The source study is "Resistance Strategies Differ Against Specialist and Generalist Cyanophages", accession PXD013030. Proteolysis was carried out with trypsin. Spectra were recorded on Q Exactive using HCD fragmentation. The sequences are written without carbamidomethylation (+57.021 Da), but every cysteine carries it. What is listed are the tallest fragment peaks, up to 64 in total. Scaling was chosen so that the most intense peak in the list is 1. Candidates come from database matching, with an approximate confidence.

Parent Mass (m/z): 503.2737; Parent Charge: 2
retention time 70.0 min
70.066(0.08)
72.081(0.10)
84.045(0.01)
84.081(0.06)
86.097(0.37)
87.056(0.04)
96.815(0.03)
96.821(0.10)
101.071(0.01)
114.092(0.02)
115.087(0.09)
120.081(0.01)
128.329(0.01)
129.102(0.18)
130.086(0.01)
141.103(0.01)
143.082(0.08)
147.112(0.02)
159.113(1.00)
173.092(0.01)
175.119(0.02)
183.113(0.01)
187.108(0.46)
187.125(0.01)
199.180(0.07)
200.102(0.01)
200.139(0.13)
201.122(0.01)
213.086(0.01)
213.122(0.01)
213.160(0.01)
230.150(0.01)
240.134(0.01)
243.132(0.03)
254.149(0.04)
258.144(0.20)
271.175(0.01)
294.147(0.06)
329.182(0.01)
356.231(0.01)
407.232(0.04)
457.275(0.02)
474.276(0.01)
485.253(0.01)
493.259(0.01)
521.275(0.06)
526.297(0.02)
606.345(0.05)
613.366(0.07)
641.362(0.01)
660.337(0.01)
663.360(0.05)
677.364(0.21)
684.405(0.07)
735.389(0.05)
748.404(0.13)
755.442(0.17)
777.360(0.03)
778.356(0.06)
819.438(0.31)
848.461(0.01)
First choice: SVAAGVNLM[Oxidation]K - 99%
Chemical formula: C42H76N12O14S | Explained intensity: 79% | Measured neutral mass: 1004.533 Da | Order taken from the database: S1-V2, G5-V6
Assigned peaks:
70.066(0.08) unassigned
72.081(0.10) V immonium
84.045(0.01) unassigned
84.081(0.06) K-NH3 immonium
86.097(0.37) L/I immonium
87.056(0.04) N immonium
96.815(0.03) unassigned
96.821(0.10) unassigned
101.071(0.01) unassigned
114.092(0.02) unassigned
115.087(0.09) internal-AA-CO
120.081(0.01) unassigned
128.329(0.01) unassigned
129.102(0.18) y1-H2O
130.086(0.01) y1-NH3
141.103(0.01) unassigned
143.082(0.08) internal-AA
147.112(0.02) y1
159.113(1.00) a2
173.092(0.01) unassigned
175.119(0.02) unassigned
183.113(0.01) unassigned
187.108(0.46) b2
187.125(0.01) unassigned
199.180(0.07) unassigned
200.102(0.01) internal-AAG
200.139(0.13) unassigned
201.122(0.01) unassigned
213.086(0.01) unassigned
213.122(0.01) unassigned
213.160(0.01) unassigned
230.150(0.01) a3
240.134(0.01) b3-H2O
243.132(0.03) unassigned
254.149(0.04) unassigned
258.144(0.20) b3
271.175(0.01) unassigned
294.147(0.06) y2
329.182(0.01) b4
356.231(0.01) unassigned
407.232(0.04) y3
457.275(0.02) y4-CH4SO
474.276(0.01) unassigned
485.253(0.01) unassigned
493.259(0.01) unassigned
521.275(0.06) y4
526.297(0.02) unassigned
606.345(0.05) unassigned
613.366(0.07) y6-CH4SO
641.362(0.01) unassigned
660.337(0.01) y6-NH3
663.360(0.05) unassigned
677.364(0.21) y6
684.405(0.07) y7-CH4SO
735.389(0.05) unassigned
748.404(0.13) y7
755.442(0.17) y8-CH4SO
777.360(0.03) unassigned
778.356(0.06) unassigned
819.438(0.31) y8
848.461(0.01) unassigned